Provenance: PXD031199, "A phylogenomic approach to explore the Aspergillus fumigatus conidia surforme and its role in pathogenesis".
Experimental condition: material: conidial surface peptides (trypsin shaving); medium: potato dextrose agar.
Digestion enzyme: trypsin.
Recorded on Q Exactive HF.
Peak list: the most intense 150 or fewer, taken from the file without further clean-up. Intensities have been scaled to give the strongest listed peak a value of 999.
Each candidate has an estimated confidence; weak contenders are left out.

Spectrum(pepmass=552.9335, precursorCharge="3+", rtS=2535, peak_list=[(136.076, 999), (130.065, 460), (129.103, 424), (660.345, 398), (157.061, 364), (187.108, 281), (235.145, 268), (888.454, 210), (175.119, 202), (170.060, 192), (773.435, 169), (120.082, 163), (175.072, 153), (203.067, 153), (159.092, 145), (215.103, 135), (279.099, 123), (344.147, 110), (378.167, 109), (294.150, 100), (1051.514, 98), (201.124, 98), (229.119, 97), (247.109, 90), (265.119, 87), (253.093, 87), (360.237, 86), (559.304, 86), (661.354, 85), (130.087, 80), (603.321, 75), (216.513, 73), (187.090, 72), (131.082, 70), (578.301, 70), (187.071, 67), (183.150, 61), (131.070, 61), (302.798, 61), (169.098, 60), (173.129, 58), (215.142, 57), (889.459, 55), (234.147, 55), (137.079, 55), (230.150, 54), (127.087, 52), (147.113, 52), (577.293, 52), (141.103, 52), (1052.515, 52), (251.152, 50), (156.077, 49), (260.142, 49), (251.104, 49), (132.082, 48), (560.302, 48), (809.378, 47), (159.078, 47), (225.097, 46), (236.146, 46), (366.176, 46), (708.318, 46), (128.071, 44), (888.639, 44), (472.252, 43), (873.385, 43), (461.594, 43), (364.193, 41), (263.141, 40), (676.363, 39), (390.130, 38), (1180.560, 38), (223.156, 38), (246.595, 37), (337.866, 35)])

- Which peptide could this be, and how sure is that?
  VYDVEYDLGGGEGKR - high

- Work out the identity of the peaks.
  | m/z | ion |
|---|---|
| 175.119 | y1 +R |
| 360.237 | y3 +GK |
| 603.321 | y6 +GGE |
| 660.345 | y7 +G |
| 773.435 | y8 +L |
| 888.454 | y9 +D |
| 1051.514 | y10 +Y |
| 1180.560 | y11 +E |
| 263.141 | b2 +VY |
| 378.167 | b3 +D |
| 472.252 | y4-NH3 |
| 235.145 | a2 |
| 344.147 | DVE internal |
| 136.076 | immonium Y |
| 137.079 | immonium Y iso1 |
| 236.146 | a2 iso1 |
| 661.354 | y7 iso1 |
| 889.459 | y9 iso1 |
| 1052.515 | y10 iso1 |

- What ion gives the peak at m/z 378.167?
  At m/z 378.167 the ion is b3, which denotes the first 3 residues (VYD), charge 1+.

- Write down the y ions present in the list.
  y1, y3, y6, y7, y8, y9, y10 and y11.